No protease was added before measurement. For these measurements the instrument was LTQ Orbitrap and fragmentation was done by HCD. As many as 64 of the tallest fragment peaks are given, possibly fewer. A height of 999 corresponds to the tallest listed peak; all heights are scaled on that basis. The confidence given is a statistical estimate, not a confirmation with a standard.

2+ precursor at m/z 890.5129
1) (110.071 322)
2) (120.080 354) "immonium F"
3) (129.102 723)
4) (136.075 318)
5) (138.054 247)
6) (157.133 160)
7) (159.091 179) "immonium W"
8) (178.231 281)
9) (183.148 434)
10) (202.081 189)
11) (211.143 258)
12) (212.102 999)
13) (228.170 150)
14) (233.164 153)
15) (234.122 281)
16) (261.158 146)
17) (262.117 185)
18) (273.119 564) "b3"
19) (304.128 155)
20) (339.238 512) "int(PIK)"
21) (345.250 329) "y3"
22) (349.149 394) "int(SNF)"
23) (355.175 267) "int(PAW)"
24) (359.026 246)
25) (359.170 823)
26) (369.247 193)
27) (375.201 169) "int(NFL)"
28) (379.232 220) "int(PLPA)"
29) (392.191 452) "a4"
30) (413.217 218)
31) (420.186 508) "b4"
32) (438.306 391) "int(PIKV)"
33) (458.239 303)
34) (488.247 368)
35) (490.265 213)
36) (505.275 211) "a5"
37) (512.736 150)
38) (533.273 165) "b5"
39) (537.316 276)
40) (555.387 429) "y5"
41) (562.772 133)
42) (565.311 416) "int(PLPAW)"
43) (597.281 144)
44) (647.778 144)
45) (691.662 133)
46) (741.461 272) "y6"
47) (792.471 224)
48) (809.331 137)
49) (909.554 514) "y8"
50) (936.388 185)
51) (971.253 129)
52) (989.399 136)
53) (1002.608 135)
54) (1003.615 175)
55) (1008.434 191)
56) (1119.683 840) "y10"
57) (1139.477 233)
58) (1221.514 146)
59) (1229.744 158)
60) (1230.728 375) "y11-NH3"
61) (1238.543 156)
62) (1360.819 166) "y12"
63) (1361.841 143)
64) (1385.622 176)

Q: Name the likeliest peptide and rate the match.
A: ASNFLQPLPAWPIKVV, near certain, 99%